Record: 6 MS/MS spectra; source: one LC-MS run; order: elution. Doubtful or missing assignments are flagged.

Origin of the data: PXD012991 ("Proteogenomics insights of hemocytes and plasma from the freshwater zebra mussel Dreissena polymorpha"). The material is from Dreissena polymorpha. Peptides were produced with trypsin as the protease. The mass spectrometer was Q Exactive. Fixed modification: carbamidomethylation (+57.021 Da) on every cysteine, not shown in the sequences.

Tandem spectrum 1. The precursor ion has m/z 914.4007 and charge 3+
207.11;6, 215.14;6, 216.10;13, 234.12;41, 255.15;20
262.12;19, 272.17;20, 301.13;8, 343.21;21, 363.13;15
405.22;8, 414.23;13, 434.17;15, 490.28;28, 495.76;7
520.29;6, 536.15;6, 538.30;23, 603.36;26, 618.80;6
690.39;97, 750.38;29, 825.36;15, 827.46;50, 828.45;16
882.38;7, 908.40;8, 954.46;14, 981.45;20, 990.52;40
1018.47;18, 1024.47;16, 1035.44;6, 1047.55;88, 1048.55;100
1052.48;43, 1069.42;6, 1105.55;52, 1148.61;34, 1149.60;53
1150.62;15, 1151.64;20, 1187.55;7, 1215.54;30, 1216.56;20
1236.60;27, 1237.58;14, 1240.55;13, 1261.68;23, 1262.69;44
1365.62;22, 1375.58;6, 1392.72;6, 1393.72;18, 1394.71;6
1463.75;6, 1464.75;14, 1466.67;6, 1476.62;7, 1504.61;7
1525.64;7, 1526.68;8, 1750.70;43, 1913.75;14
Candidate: NFYERDGVAYCEMDYHSLFAPR picked at isotope +1
Estimated confidence: very strong, 99%
Monoisotopic mass: 2739.1846 Da
Intensity explained: 52%
What each peak is:
207.11;6 <none>, 215.14;6 <none>, 216.10;13 <none>, 234.12;41 <a(2)>, 255.15;20 <y(2)-NH3>
262.12;19 <b(2)>, 272.17;20 <y(2)>, 301.13;8 <internal YH>, 343.21;21 <y(3)>, 363.13;15 <none>
405.22;8 <y(7)-H2O++>, 414.23;13 <y(7)++>, 434.17;15 <none>, 490.28;28 <y(4)>, 495.76;7 <y(8)++>
520.29;6 <none>, 536.15;6 <internal CEMD>, 538.30;23 <none>, 603.36;26 <y(5)>, 618.80;6 <y(10)++>
690.39;97 <y(6)>, 750.38;29 <none>, 825.36;15 <b(6)>, 827.46;50 <y(7)>, 828.45;16 <none>
882.38;7 <b(7)>, 908.40;8 <precursor-NH3+++>, 954.46;14 <none>, 981.45;20 <b(8)>, 990.52;40 <y(8)>
1018.47;18 <none>, 1024.47;16 <none>, 1035.44;6 <b(9)-NH3>, 1047.55;88 <none>, 1048.55;100 <none>
1052.48;43 <b(9)>, 1069.42;6 <b(17)++>, 1105.55;52 <y(9)>, 1148.61;34 <none>, 1149.60;53 <none>
1150.62;15 <none>, 1151.64;20 <none>, 1187.55;7 <a(10)>, 1215.54;30 <b(10)>, 1216.56;20 <none>
1236.60;27 <y(10)>, 1237.58;14 <none>, 1240.55;13 <none>, 1261.68;23 <none>, 1262.69;44 <none>
1365.62;22 <y(11)>, 1375.58;6 <b(11)>, 1392.72;6 <none>, 1393.72;18 <none>, 1394.71;6 <none>
1463.75;6 <none>, 1464.75;14 <none>, 1466.67;6 <none>, 1476.62;7 <a(12)>, 1504.61;7 <b(12)>
1525.64;7 <y(12)>, 1526.68;8 <none>, 1750.70;43 <b(14)>, 1913.75;14 <b(15)>

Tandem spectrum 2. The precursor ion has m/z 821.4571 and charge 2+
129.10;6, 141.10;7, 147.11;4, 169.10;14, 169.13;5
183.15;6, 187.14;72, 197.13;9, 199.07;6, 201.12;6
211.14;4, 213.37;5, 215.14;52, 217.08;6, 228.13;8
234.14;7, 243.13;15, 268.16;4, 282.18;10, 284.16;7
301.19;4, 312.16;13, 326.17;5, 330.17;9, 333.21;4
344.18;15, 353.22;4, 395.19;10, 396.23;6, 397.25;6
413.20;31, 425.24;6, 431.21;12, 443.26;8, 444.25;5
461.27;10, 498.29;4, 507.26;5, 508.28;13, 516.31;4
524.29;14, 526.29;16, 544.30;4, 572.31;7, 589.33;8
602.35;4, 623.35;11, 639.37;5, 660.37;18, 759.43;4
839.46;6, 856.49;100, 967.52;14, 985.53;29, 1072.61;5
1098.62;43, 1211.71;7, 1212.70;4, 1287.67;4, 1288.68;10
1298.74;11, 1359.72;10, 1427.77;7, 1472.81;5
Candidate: APLASEENILSTLGPK picked at isotope +2
Estimated confidence: very weak, 35%
Alternatives: APLASEEN[Deamidated]ILSTLGPK picked at isotope +1, very weak, 5%
What each peak is, assuming the first:
129.10;6 <y(1)-H2O>, 141.10;7 <a(2)>, 147.11;4 <y(1)>, 169.10;14 <b(2)>, 169.13;5 <none>
183.15;6 <none>, 187.14;72 <none>, 197.13;9 <none>, 199.07;6 <none>, 201.12;6 <none>
211.14;4 <none>, 213.37;5 <none>, 215.14;52 <none>, 217.08;6 <none>, 228.13;8 <none>
234.14;7 <none>, 243.13;15 <none>, 268.16;4 <none>, 282.18;10 <b(3)>, 284.16;7 <y(3)-NH3>
301.19;4 <y(3)>, 312.16;13 <none>, 326.17;5 <none>, 330.17;9 <none>, 333.21;4 <none>
344.18;15 <none>, 353.22;4 <b(4)>, 395.19;10 <none>, 396.23;6 <none>, 397.25;6 <y(4)-NH3>
413.20;31 <none>, 425.24;6 <none>, 431.21;12 <none>, 443.26;8 <none>, 444.25;5 <none>
461.27;10 <none>, 498.29;4 <y(5)-NH3>, 507.26;5 <none>, 508.28;13 <none>, 516.31;4 <none>
524.29;14 <none>, 526.29;16 <none>, 544.30;4 <none>, 572.31;7 <none>, 589.33;8 <none>
602.35;4 <y(6)>, 623.35;11 <none>, 639.37;5 <none>, 660.37;18 <none>, 759.43;4 <none>
839.46;6 <none>, 856.49;100 <none>, 967.52;14 <none>, 985.53;29 <none>, 1072.61;5 <none>
1098.62;43 <none>, 1211.71;7 <none>, 1212.70;4 <none>, 1287.67;4 <y(12)>, 1288.68;10 <y(12) iso1>
1298.74;11 <none>, 1359.72;10 <none>, 1427.77;7 <none>, 1472.81;5 <none>

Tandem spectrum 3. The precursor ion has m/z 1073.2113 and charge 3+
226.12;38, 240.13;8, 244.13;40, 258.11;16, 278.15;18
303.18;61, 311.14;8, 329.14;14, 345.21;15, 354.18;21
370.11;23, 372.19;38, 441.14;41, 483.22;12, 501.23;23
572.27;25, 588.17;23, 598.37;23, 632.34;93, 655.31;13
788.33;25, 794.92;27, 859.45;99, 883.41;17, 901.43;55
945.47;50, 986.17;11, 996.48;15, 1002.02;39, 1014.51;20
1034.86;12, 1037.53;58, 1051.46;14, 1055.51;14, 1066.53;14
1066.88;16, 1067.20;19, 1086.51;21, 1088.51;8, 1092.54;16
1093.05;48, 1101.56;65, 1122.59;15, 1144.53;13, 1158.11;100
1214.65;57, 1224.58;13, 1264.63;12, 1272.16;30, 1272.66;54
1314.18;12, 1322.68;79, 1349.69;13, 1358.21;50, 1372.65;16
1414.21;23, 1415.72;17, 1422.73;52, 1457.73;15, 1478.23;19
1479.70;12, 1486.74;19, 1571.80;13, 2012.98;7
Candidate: DKQEATDIIQALGDEGVYLVRPGDTVEQR picked at isotope +2
Estimated confidence: very strong, 99%
Monoisotopic mass: 3214.6106 Da
Intensity explained: 81%
What each peak is:
226.12;38 <b(2)-H2O>, 240.13;8 <none>, 244.13;40 <b(2)>, 258.11;16 <internal QE>, 278.15;18 <none>
303.18;61 <y(2)>, 311.14;8 <internal QEA-H2O>, 329.14;14 <internal QEA>, 345.21;15 <none>, 354.18;21 <b(3)-H2O>
370.11;23 <none>, 372.19;38 <b(3)>, 441.14;41 <none>, 483.22;12 <b(4)-H2O>, 501.23;23 <b(4)>
572.27;25 <b(5)>, 588.17;23 <none>, 598.37;23 <none>, 632.34;93 <y(5)>, 655.31;13 <b(6)-H2O>
788.33;25 <b(7)>, 794.92;27 <y(14)++>, 859.45;99 <y(15)++>, 883.41;17 <b(8)-H2O>, 901.43;55 <b(8)>
945.47;50 <y(17)++>, 986.17;11 <none>, 996.48;15 <b(9)-H2O>, 1002.02;39 <y(18)++>, 1014.51;20 <b(9)>
1034.86;12 <none>, 1037.53;58 <y(19)++>, 1051.46;14 <none>, 1055.51;14 <none>, 1066.53;14 <precursor-H2O+++>
1066.88;16 <precursor-NH3+++>, 1067.20;19 <none>, 1086.51;21 <none>, 1088.51;8 <none>, 1092.54;16 <y(20)-H2O++>
1093.05;48 <y(20)-NH3++>, 1101.56;65 <y(20)++>, 1122.59;15 <none>, 1144.53;13 <none>, 1158.11;100 <b(21)++>
1214.65;57 <y(22)++>, 1224.58;13 <none>, 1264.63;12 <none>, 1272.16;30 <y(23)++>, 1272.66;54 <y(23)++ iso1>
1314.18;12 <y(24)-NH3++>, 1322.68;79 <y(24)++>, 1349.69;13 <y(25)-NH3++>, 1358.21;50 <y(25)++>, 1372.65;16 <none>
1414.21;23 <y(26)-NH3++>, 1415.72;17 <y(12)-NH3>, 1422.73;52 <y(26)++>, 1457.73;15 <none>, 1478.23;19 <y(27)-NH3++>
1479.70;12 <none>, 1486.74;19 <y(27)++>, 1571.80;13 <y(14)-NH3>, 2012.98;7 <none>

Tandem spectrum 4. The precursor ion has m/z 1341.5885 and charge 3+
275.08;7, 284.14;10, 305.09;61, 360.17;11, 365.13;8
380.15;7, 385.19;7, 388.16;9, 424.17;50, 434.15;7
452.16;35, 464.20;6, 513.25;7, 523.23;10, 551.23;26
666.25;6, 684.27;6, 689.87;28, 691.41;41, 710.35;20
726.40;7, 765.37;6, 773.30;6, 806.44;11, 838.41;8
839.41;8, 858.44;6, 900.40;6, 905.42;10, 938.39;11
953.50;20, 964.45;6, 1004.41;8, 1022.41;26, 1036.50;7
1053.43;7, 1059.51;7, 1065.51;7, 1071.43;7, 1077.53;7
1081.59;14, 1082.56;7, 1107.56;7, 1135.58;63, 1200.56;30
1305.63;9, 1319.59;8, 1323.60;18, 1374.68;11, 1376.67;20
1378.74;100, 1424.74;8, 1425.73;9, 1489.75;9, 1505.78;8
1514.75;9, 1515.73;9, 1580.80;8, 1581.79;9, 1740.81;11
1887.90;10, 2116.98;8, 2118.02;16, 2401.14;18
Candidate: SCGFVCGGIYDYAGN[Deamidated]PWTQFCSDPSLQFDGKYVPK picked at isotope +1
Estimated confidence: weak, 60%
Alternatives: SCGFVCGGIYDYAGNPWTQFCSDPSLQFDGKYVPK picked at isotope +2, very weak, 20%; SCGFVCGGIYDYAGNPWTQ[Deamidated]FCSDPSLQFDGKYVPK picked at isotope +1, very weak, 5%
What each peak is, assuming the first:
275.08;7 <internal CGG>, 284.14;10 <internal PW>, 305.09;61 <b(3)>, 360.17;11 <none>, 365.13;8 <internal CGF>
380.15;7 <none>, 385.19;7 <internal PWT>, 388.16;9 <internal CGGI>, 424.17;50 <a(4)>, 434.15;7 <b(4)-H2O>
452.16;35 <b(4)>, 464.20;6 <internal CGFV>, 513.25;7 <internal PWTQ>, 523.23;10 <none>, 551.23;26 <b(5)>
666.25;6 <none>, 684.27;6 <none>, 689.87;28 <y(12)++>, 691.41;41 <y(6)>, 710.35;20 <none>
726.40;7 <none>, 765.37;6 <none>, 773.30;6 <none>, 806.44;11 <y(7)>, 838.41;8 <none>
839.41;8 <none>, 858.44;6 <none>, 900.40;6 <none>, 905.42;10 <none>, 938.39;11 <b(9)>
953.50;20 <y(8)>, 964.45;6 <none>, 1004.41;8 <none>, 1022.41;26 <none>, 1036.50;7 <none>
1053.43;7 <none>, 1059.51;7 <none>, 1065.51;7 <none>, 1071.43;7 <none>, 1077.53;7 <none>
1081.59;14 <y(9)>, 1082.56;7 <none>, 1107.56;7 <none>, 1135.58;63 <none>, 1200.56;30 <y(20)++>
1305.63;9 <none>, 1319.59;8 <none>, 1323.60;18 <none>, 1374.68;11 <none>, 1376.67;20 <none>
1378.74;100 <y(12)>, 1424.74;8 <none>, 1425.73;9 <none>, 1489.75;9 <none>, 1505.78;8 <none>
1514.75;9 <none>, 1515.73;9 <none>, 1580.80;8 <y(14)>, 1581.79;9 <none>, 1740.81;11 <y(15)>
1887.90;10 <y(16)>, 2116.98;8 <y(18)>, 2118.02;16 <none>, 2401.14;18 <none>

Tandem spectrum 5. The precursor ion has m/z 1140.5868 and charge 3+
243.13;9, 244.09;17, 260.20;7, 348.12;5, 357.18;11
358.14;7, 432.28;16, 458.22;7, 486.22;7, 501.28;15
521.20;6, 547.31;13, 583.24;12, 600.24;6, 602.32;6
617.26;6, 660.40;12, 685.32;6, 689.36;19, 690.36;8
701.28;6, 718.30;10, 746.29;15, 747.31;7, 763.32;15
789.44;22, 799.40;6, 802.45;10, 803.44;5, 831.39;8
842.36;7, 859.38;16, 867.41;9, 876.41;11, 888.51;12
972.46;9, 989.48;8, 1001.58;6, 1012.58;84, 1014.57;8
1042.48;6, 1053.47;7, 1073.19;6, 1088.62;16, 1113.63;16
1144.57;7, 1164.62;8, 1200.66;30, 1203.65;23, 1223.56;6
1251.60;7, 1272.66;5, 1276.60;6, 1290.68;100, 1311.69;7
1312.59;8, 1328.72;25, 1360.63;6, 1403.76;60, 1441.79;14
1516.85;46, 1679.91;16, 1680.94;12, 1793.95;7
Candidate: NKTNNNINESFTGLADMLLQSTPIISTPASAR picked at isotope +1
Estimated confidence: strong, 90%
Monoisotopic mass: 3417.7198 Da
Intensity explained: 31%
What each peak is:
243.13;9 <none>, 244.09;17 <none>, 260.20;7 <none>, 348.12;5 <none>, 357.18;11 <internal INE>
358.14;7 <none>, 432.28;16 <none>, 458.22;7 <none>, 486.22;7 <none>, 501.28;15 <y(5)>
521.20;6 <none>, 547.31;13 <none>, 583.24;12 <none>, 600.24;6 <none>, 602.32;6 <y(6)>
617.26;6 <none>, 660.40;12 <none>, 685.32;6 <none>, 689.36;19 <y(7)>, 690.36;8 <none>
701.28;6 <none>, 718.30;10 <none>, 746.29;15 <none>, 747.31;7 <none>, 763.32;15 <none>
789.44;22 <none>, 799.40;6 <b(7)>, 802.45;10 <y(8)>, 803.44;5 <none>, 831.39;8 <none>
842.36;7 <none>, 859.38;16 <none>, 867.41;9 <b(16)++>, 876.41;11 <none>, 888.51;12 <none>
972.46;9 <none>, 989.48;8 <b(18)++>, 1001.58;6 <none>, 1012.58;84 <y(10)>, 1014.57;8 <none>
1042.48;6 <b(9)>, 1053.47;7 <none>, 1073.19;6 <none>, 1088.62;16 <none>, 1113.63;16 <y(11)>
1144.57;7 <b(21)-H2O++>, 1164.62;8 <none>, 1200.66;30 <y(12)>, 1203.65;23 <none>, 1223.56;6 <none>
1251.60;7 <none>, 1272.66;5 <none>, 1276.60;6 <b(11)>, 1290.68;100 <none>, 1311.69;7 <y(13)-NH3>
1312.59;8 <none>, 1328.72;25 <y(13)>, 1360.63;6 <b(12)-NH3>, 1403.76;60 <none>, 1441.79;14 <y(14)>
1516.85;46 <none>, 1679.91;16 <none>, 1680.94;12 <none>, 1793.95;7 <none>

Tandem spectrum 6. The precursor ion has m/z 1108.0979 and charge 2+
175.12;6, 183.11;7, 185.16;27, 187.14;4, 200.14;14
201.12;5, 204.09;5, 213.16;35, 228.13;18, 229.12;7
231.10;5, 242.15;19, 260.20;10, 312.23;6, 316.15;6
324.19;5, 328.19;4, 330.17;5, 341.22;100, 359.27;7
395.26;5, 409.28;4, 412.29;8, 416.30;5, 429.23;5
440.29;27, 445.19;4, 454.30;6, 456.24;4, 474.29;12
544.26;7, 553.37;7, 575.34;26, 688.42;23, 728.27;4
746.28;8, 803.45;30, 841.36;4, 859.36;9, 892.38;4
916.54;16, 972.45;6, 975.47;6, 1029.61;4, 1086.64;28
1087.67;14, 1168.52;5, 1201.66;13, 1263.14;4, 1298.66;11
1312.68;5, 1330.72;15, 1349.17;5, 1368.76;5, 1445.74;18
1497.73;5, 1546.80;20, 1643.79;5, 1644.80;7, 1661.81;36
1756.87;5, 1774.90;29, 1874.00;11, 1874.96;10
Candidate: VLQVLDTDEDGLIDITDVLK picked at isotope +1
Estimated confidence: very strong, 99%
Monoisotopic mass: 2213.1679 Da
Intensity explained: 78%
What each peak is:
175.12;6 <none>, 183.11;7 <none>, 185.16;27 <a(2)>, 187.14;4 <none>, 200.14;14 <internal QV-CO>
201.12;5 <internal LD-CO>, 204.09;5 <none>, 213.16;35 <b(2)>, 228.13;18 <internal QV>, 229.12;7 <internal LD>
231.10;5 <none>, 242.15;19 <internal LQ>, 260.20;10 <y(2)>, 312.23;6 <none>, 316.15;6 <internal TDV>
324.19;5 <b(3)-NH3>, 328.19;4 <internal VLD>, 330.17;5 <internal LDT>, 341.22;100 <b(3)>, 359.27;7 <y(3)>
395.26;5 <none>, 409.28;4 <none>, 412.29;8 <a(4)>, 416.30;5 <none>, 429.23;5 <internal VLDT>
440.29;27 <b(4)>, 445.19;4 <internal LDTD>, 454.30;6 <internal LQVL>, 456.24;4 <internal QVLD>, 474.29;12 <y(4)>
544.26;7 <none>, 553.37;7 <b(5)>, 575.34;26 <y(5)>, 688.42;23 <y(6)>, 728.27;4 <none>
746.28;8 <none>, 803.45;30 <y(7)>, 841.36;4 <none>, 859.36;9 <none>, 892.38;4 <none>
916.54;16 <y(8)>, 972.45;6 <none>, 975.47;6 <none>, 1029.61;4 <y(9)>, 1086.64;28 <y(10)>
1087.67;14 <none>, 1168.52;5 <none>, 1201.66;13 <y(11)>, 1263.14;4 <none>, 1298.66;11 <none>
1312.68;5 <none>, 1330.72;15 <y(12)>, 1349.17;5 <none>, 1368.76;5 <none>, 1445.74;18 <y(13)>
1497.73;5 <none>, 1546.80;20 <y(14)>, 1643.79;5 <y(15)-H2O>, 1644.80;7 <y(15)-NH3>, 1661.81;36 <y(15)>
1756.87;5 <y(16)-H2O>, 1774.90;29 <y(16)>, 1874.00;11 <none>, 1874.96;10 <none>